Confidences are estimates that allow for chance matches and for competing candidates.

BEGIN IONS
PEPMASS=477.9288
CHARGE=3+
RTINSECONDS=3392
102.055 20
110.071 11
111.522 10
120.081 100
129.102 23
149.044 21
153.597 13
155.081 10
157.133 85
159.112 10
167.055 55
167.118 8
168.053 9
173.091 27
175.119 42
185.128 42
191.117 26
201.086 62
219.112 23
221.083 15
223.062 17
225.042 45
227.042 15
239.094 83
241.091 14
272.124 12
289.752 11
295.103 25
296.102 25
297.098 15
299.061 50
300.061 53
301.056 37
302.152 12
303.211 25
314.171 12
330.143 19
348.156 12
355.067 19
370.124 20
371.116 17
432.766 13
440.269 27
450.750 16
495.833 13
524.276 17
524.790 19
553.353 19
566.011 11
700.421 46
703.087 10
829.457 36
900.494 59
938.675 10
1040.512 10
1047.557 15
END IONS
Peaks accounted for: F immonium 120.081, a2 157.133, y7 900.494, y5 700.421, b2 185.128, y1 175.119, y6 829.457, y3 440.269, y2 303.211, E immonium 102.055, y4 553.353, y8²⁺ 524.276, y7²⁺ 450.750, y8 1047.557, b3 314.171, internal AEA 272.124, H immonium 110.071, b2-H2O 167.118
Proposed sequence: LAEAFAEFLHKR
Confidence in the match: high
Other contenders: n/a
Chemical formula: C67H102N18O17; Monoisotopic mass: 1430.7670 Da; Intensity explained: 40%; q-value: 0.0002; Source protein: Methionine synthase (metH, A0A0K2GCU2); Protein's organism: Nitrospira moscoviensis

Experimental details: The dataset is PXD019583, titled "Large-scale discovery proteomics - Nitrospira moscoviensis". The analysed material came from Nitrospira moscoviensis. Sample conditions: run type: fraction series; strain: M-1; genome: NZ_CP011801.1; material: cells; medium: NOB mineral salts medium with nitrite; setting: membrane bioreactor, steady state; extract: soluble protein fraction, high pH reversed-phase fractionated; fraction: high pH fraction 7. Proteolysis was carried out with trypsin. Spectra from Q Exactive.